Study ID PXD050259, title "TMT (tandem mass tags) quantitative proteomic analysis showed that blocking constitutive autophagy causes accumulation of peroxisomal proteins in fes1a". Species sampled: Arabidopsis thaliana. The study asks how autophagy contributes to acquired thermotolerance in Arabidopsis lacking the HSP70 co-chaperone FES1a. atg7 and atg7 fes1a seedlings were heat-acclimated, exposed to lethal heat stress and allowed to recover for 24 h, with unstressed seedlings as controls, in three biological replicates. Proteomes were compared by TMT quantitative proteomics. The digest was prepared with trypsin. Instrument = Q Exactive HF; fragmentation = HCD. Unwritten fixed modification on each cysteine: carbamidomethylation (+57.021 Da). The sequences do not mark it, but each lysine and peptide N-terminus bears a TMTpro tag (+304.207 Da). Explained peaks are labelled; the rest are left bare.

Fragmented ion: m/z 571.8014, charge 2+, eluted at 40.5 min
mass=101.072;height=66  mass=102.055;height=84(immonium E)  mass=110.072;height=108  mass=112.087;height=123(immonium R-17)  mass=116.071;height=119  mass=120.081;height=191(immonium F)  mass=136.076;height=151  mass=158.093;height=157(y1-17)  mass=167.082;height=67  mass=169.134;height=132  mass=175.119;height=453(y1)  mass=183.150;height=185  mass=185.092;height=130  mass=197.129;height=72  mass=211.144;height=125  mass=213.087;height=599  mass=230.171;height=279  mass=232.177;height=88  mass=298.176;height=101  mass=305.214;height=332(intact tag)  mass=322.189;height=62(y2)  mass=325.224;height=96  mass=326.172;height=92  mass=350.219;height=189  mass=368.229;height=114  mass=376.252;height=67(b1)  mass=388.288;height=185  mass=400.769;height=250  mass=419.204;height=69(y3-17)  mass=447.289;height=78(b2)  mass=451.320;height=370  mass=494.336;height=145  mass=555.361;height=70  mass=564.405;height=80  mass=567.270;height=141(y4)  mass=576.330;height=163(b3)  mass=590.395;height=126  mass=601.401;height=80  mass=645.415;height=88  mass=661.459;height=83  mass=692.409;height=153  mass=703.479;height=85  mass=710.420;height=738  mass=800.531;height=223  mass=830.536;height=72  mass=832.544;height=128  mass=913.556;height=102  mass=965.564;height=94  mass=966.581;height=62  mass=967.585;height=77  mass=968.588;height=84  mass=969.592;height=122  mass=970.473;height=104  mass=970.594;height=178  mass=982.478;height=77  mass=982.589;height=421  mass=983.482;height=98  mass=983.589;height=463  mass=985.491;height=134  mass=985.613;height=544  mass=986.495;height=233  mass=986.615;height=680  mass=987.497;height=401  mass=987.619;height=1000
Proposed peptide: AAEMNFR - high
Mods: only the fixed ones | Molecular formula: C43[13C]7H80N12[15N]2O14S | Calculated monoisotopic mass: 1141.5875 Da | Mass error: +0.7 ppm | Cleavages seen: 5 of 6 | Measured neutral mass: 1141.588 Da | Residues the ladder does not order: M4-N5